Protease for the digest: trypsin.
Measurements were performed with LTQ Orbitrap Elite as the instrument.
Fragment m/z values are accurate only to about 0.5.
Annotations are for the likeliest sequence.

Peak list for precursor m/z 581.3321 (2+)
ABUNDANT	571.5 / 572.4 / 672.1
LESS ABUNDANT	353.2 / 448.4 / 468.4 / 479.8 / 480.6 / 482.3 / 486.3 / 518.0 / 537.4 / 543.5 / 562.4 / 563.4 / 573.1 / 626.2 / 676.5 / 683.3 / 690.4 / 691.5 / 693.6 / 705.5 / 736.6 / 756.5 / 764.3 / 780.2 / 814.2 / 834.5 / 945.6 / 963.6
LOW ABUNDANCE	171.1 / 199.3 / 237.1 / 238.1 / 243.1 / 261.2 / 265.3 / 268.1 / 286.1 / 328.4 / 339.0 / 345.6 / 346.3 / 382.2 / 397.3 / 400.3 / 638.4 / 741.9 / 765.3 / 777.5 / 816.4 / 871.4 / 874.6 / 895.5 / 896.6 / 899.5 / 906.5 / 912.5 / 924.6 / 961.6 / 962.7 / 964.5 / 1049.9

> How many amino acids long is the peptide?
The peptide has 11 residues.

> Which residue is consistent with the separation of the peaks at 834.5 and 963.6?
The match is glutamate (E): gap 129.1, residue mass 129.0.

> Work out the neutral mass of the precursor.
With 1.00728 as the proton mass, (m/z − 1.00728) × 2 = 1160.650 Da.

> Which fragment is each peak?
199.3 = b2, 238.1 = y2, 328.4 = b3, 353.2 = y3, 448.4 = y4-H2O, 468.4 = b5-H2O, 482.3 = y9++, 486.3 = b5, 562.4 = y5-NH3, 572.4 = precursor-H2O++, 676.5 = y6, 777.5 = y7, 834.5 = y8, 896.6 = a9, 906.5 = b9-H2O, 924.6 = b9, 945.6 = y9-H2O, 963.6 = y9, 964.5 = y9 isotope

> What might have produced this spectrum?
{"VVEGTPLIDGR(+6.02)": 0.99}

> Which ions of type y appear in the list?
y2, y3, y6, y7, y8 and y9.